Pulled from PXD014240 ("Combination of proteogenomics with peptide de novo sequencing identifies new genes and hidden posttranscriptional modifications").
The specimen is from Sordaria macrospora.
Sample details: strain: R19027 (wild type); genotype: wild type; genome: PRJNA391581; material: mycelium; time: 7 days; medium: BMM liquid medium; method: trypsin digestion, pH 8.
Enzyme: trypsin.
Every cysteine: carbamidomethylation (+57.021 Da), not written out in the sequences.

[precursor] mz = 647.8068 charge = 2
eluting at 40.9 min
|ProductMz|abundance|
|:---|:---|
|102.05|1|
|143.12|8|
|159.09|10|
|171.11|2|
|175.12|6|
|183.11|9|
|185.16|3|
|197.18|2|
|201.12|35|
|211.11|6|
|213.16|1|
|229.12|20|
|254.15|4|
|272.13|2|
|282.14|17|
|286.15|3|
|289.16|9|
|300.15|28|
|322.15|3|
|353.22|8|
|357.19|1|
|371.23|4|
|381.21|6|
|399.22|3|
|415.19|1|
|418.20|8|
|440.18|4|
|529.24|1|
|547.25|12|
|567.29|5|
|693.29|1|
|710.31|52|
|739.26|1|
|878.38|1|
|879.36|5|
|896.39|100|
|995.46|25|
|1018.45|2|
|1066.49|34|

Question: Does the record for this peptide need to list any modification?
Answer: No modifications to list.

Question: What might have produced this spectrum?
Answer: EVAVWYEENR, 0.99

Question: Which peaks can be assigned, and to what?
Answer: 175.12 (y1), 289.16 (y2), 418.20 (y3), 547.25 (y4), 710.31 (y5), 896.39 (y6), 995.46 (y7), 1066.49 (y8), 229.12 (b2), 300.15 (b3), 399.22 (b4), 272.13 (y2-NH3), 529.24 (y4-H2O), 693.29 (y5-NH3), 878.38 (y6-H2O), 879.36 (y6-NH3), 440.18 (y6-NH3++), 211.11 (b2-H2O), 282.14 (b3-H2O), 381.21 (b4-H2O), 567.29 (b5-H2O), 102.05 (a1), 201.12 (a2), 371.23 (a4), 143.12 (int VA-CO), 171.11 (int VA), 286.15 (int VW), 357.19 (int AVW), 159.09 (Imm-W)